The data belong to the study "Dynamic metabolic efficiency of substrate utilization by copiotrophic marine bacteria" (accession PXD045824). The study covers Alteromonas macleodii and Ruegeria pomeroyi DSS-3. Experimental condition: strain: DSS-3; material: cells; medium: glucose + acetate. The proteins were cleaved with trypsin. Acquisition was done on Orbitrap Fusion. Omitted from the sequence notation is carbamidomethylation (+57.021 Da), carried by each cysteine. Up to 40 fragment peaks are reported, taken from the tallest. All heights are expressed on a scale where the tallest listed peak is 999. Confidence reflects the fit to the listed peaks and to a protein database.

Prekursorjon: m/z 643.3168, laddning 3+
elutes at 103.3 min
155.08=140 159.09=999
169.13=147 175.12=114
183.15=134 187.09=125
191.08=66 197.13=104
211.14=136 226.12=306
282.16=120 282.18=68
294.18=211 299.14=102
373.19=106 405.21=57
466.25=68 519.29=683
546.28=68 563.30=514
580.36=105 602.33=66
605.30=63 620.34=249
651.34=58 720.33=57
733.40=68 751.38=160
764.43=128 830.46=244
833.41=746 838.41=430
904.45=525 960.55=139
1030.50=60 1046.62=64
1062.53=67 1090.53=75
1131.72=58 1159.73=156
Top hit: LDRYLGDAWSMTPQFK (90%)
PTMs: none
Formula: C88H130N22O25S
Calculated monoisotopic mass: 1926.9298 Da
Precursor mass error: -0.6 ppm
Share of listed intensity explained: 60%
Bond coverage: 7 of 15
From protein: Glutamate dehydrogenase (SPO1743, Q5LSM4)
Protein's organism: Ruegeria pomeroyi
Measured neutral mass: 1926.929 Da
Labelled peaks:
159.09 → imm. W
226.12 → internal PQ
294.18 → y2
373.19 → internal PQF
405.21 → y3-NH3
519.29 → y4
602.33 → y5-H2O
620.34 → y5
751.38 → y6
833.41 → b7
838.41 → y7
904.45 → b8
1062.53 → a9
1090.53 → b9